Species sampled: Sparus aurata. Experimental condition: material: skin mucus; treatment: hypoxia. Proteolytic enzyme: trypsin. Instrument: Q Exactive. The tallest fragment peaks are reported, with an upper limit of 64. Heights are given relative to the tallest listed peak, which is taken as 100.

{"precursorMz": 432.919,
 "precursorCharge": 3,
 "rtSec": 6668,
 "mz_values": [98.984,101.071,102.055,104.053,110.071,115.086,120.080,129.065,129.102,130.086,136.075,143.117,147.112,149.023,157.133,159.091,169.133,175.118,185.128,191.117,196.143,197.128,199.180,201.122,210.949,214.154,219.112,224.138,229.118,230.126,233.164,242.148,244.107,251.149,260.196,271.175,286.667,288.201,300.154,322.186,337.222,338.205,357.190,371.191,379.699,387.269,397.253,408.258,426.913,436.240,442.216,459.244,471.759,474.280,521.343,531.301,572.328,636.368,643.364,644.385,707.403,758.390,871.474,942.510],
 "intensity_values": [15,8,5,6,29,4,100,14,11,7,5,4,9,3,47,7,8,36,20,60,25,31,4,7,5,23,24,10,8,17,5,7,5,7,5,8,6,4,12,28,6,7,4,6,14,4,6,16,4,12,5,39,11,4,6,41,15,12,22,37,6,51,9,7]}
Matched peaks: 175.12: y1 +R, 322.19: y2 +F, 459.24: y3 +H, 230.13: y3^2, 572.33: y4 +L, 286.67: y4^2, 643.36: y5 +A, 758.39: y6 +D, 379.70: y6^2, 871.47: y7 +I, 436.24: y7^2, 942.51: y8 +A, 471.76: y8^2, 242.15: b2 +QI, 442.22: y3-NH3, 224.14: b2-H2O, 337.22: b3-H2O, 338.21: b3-NH3, 408.26: b4-H2O, 521.34: b5-H2O, 636.37: b6-H2O, 707.40: b7-H2O, 101.07: a1, 214.15: a2, 426.91: precursor-H2O^3, 157.13: LA-CO internal, 185.13: LA internal, 201.12: ID-CO internal, 229.12: ID internal, 251.15: LH internal, 300.15: AID internal, 371.19: AIDA internal, 110.07: immonium H, 120.08: immonium F
Suggested sequence: QILAIDALHFR
Assignment confidence: 99%
Backbone bonds with an ion: 9 of 10
Order not shown by the fragments: Q1-I2